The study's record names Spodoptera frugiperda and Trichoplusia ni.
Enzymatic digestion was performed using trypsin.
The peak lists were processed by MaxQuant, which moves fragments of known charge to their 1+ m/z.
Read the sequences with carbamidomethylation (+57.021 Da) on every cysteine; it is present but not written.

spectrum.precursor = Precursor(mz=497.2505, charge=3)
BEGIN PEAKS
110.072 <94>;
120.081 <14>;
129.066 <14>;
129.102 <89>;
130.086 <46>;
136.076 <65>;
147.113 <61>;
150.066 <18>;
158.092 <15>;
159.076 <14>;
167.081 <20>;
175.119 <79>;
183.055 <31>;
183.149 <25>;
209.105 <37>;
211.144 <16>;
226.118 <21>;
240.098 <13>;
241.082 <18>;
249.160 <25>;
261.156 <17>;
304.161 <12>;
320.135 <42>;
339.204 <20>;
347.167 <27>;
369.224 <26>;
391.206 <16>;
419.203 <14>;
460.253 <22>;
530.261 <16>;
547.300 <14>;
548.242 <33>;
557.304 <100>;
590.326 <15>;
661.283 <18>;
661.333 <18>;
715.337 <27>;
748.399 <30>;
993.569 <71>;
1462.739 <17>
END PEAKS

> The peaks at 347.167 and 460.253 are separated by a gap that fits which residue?
gap=113.086; residue=leucine or isoleucine (L/I); residue mass=113.084

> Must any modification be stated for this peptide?
No reportable modification.

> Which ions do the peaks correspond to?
{"y1 +R": 175.119, "y3 +GD": 347.167, "y4 +L": 460.253, "y5 +P": 557.304, "b2 +AH": 209.105, "b5 +PLQ": 547.300, "y1-17": 158.092, "int. PLQ": 339.204, "immonium H": 110.072}

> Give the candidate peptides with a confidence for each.
1. AHPLQEQEPLGDR (0.99)